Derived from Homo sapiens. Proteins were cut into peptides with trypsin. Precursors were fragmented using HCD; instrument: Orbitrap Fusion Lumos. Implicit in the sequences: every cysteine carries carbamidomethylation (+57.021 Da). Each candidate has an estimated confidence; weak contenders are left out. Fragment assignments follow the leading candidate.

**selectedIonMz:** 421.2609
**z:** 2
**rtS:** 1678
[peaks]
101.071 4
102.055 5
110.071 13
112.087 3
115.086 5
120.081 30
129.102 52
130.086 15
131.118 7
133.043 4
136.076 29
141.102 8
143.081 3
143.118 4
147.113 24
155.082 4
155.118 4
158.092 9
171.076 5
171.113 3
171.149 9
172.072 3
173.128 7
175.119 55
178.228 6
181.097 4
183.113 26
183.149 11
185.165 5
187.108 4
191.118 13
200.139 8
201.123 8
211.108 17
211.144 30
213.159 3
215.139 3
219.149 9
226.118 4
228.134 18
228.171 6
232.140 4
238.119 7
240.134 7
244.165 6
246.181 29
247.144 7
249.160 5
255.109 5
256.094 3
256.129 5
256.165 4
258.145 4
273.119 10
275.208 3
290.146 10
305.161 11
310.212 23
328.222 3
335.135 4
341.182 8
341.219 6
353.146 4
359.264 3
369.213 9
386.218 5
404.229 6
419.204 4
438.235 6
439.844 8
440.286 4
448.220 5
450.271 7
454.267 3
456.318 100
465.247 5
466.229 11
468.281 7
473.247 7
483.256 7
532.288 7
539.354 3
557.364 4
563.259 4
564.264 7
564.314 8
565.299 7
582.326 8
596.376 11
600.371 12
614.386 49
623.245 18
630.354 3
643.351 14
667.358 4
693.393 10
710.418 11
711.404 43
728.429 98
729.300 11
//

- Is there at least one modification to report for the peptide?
  Negative.

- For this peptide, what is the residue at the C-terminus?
  It is lysine (K).

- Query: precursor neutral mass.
  It is 840.507 Da, since (m/z − 1.00728) × 2 gives that value.

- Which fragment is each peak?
  y_4: 456.318
y_7: 728.429
y_1-H2O: 129.102
y_6: 614.386
y_7-NH3: 711.404
y_2: 246.181
y_1: 147.113
int PLV: 310.212
b_2: 228.134
b_2-NH3: 211.108
y_1-NH3: 130.086
b_5-NH3: 466.229
y_6-H2O: 596.376
y_7-H2O: 710.418
int NGT: 273.119
int GTPL: 369.213
a_2: 200.139
int GTP-H2O: 238.119
b_5: 483.256
y_2-H2O: 228.171
int GTP: 256.129
b_5-H2O: 465.247
int NGT-H2O: 255.109
y_5: 557.364
y_5-H2O: 539.354
y_3: 359.264

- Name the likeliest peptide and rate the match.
  INGTPLVK 0.99

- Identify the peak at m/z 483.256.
  That peak, m/z 483.256, is b_5: the first 5 residues (INGTP), charge 1+.

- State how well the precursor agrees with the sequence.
  With a calculated m/z of 421.2607, the error comes to +0.4 ppm.

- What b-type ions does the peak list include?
  b2 and b5.

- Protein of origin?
  Serum amyloid P-component (APCS, P02743), residues 128 to 135.